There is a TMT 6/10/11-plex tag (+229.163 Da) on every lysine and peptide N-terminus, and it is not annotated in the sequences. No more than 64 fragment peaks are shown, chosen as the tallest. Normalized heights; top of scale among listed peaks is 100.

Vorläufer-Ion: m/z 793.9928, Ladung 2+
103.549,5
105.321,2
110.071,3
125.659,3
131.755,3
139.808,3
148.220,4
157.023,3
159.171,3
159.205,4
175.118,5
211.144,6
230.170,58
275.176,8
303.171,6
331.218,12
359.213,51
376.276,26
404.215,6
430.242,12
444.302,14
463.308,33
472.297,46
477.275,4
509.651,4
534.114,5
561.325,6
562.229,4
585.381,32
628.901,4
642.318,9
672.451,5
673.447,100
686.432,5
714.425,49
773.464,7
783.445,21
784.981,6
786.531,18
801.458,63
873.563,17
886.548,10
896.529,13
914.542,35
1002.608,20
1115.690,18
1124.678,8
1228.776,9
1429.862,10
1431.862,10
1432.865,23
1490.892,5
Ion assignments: {"673.447": "y4", "801.458": "b5", "230.170": "cleaved tag", "359.213": "b1", "714.425": "b4", "472.297": "b2", "914.542": "b6", "463.308": "y2", "585.381": "b3", "376.276": "y1", "783.445": "b5-H2O", "1002.608": "y7", "786.531": "y5", "1115.690": "y8", "873.563": "y6", "444.302": "a2", "896.529": "b6-H2O", "331.218": "a1", "886.548": "a6", "1228.776": "y9", "1124.678": "b8", "773.464": "a5", "784.981": "precursor-H2O(2+)", "211.144": "int LP", "686.432": "a4"}
Shortlist:
  ELLESLPLSK	99%
Molecular formula: C67[13C]8H129N13[15N]2O21
Calculated monoisotopic mass: 1585.9697 Da
Error: +0.9 ppm
Cleavages seen: 8 of 9
Protein's organism: Canis lupus

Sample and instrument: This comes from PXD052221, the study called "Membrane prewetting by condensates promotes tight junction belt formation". The analysed material came from Canis lupus familiaris. The sample: strain: MDCK-II. Proteins were digested with trypsin. Which instrument? Orbitrap Fusion Lumos.